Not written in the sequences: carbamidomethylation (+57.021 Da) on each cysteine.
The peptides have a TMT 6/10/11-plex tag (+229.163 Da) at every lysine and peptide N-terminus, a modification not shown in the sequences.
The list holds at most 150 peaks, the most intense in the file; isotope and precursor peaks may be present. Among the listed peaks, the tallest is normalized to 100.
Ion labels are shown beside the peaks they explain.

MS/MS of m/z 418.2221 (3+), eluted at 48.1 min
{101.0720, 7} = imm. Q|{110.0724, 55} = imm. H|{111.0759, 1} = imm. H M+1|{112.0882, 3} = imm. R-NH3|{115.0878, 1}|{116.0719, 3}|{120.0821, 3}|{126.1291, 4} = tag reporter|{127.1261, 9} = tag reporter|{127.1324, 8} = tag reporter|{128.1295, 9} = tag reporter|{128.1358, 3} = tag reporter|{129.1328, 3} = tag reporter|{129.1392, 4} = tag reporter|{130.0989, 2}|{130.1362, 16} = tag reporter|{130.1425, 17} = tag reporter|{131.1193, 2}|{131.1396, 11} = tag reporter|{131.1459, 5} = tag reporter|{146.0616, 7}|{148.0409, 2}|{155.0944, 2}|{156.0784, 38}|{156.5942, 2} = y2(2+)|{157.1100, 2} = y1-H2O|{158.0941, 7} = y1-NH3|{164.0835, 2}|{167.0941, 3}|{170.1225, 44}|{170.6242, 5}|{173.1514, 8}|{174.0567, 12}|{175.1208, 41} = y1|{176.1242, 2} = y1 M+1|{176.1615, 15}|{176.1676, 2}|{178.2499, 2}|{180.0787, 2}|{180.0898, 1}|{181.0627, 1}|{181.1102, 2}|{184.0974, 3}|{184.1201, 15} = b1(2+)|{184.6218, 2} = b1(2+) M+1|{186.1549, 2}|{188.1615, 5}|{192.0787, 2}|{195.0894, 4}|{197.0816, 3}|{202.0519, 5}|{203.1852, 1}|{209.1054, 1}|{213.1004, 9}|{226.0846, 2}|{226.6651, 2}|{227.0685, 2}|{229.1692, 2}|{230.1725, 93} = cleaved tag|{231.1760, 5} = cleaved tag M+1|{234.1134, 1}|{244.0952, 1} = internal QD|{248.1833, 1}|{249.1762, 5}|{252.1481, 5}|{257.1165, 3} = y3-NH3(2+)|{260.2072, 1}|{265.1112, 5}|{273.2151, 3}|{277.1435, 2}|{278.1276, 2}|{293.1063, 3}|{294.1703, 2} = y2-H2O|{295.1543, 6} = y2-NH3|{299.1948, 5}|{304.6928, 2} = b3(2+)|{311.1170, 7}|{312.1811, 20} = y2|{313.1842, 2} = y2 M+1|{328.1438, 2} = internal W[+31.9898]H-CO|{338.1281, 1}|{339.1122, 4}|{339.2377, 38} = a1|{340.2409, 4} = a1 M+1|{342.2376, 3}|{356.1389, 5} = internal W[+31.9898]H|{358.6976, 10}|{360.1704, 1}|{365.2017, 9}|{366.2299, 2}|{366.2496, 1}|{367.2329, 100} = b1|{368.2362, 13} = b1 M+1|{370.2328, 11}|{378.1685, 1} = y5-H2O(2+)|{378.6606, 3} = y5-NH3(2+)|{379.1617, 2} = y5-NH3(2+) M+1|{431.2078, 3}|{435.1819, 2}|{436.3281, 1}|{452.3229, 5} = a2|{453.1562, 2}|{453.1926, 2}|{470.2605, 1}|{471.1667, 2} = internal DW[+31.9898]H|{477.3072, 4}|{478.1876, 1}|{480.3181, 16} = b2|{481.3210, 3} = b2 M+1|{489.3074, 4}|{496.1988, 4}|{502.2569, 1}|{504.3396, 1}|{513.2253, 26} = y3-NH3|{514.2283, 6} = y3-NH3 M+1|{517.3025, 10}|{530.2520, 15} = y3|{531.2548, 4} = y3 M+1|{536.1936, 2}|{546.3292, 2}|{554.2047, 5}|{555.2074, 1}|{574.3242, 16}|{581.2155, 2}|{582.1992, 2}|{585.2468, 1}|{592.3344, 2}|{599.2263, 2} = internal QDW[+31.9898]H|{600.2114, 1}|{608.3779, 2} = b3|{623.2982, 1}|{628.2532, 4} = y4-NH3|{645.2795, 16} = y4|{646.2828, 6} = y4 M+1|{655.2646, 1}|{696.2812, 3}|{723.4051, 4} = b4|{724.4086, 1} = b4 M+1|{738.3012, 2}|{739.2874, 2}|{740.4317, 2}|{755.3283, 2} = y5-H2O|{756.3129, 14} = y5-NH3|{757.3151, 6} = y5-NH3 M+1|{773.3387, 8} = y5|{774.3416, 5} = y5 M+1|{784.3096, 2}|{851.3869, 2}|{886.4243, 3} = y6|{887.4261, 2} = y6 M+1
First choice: HLQDW[+31.9898]HR
ID confidence: high, 90%
Modifications: dioxidation on W5
Error: +10.6 ppm
Explained intensity: 65%
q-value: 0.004
Species: Desulfitobacterium hafniense
Observed mass: 1251.644 Da

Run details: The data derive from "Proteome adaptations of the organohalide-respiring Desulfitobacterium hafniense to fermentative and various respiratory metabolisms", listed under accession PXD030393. The sample was taken from Desulfitobacterium hafniense DCB-2. Sample details: strain: DCB-2; material: cells; extract: OFF-Gel peptide fraction; fraction: 10. The peptides result from digestion with trypsin. Setup: Orbitrap Fusion Lumos, HCD.